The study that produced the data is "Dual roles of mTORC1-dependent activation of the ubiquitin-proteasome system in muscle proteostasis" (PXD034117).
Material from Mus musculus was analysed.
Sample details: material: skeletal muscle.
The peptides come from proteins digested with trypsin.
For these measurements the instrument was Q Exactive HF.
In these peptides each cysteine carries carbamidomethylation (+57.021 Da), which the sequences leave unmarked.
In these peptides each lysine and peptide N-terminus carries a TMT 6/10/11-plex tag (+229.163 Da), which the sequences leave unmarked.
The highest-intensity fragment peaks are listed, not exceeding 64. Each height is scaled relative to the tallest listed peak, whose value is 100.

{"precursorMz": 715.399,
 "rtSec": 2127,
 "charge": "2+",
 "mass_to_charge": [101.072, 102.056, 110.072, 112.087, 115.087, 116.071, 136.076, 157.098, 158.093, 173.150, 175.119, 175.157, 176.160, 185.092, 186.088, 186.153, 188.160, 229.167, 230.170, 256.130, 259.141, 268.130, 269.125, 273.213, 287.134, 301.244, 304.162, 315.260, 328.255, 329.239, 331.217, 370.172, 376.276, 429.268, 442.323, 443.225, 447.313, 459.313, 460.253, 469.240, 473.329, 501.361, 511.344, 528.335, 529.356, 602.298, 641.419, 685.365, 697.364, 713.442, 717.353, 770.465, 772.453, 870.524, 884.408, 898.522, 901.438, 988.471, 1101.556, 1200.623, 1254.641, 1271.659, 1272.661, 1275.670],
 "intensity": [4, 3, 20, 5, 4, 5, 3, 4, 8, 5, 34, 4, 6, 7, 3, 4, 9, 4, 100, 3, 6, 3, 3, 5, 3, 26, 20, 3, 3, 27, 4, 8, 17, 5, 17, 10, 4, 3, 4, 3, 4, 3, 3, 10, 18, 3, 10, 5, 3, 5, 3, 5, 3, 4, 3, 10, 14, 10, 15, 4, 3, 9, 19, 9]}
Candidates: {"VLSPSGQVEER": "99%"}
Intensity explained: 60%
Protein match: rRNA methyltransferase 3, mitochondrial (Mrm3, Q5ND52)
Location: 40-50
Protein's organism: Mus musculus
Stretches of unproven order: P4-S5, V8-E9
Identified fragments: 175.119 = y1+; 304.162 = y2+; 717.353 = y6+; 901.438 = y8+; 988.471 = y9+; 1101.556 = y10+; 329.239 = b1+; 442.323 = b2+; 529.356 = b3+; 713.442 = b5+; 770.465 = b6+; 898.522 = b7+; 158.093 = y1-NH3+; 287.134 = y2-NH3+; 884.408 = y8-NH3+; 511.344 = b3-H2O+; 301.244 = a1+; 501.361 = a3+; 870.524 = a7+; 370.172 = int. PSGQ; 469.240 = int. PSGQV; 101.072 = imm. Q; 102.056 = imm. E; 112.087 = imm. R-NH3; 230.170 = intact tag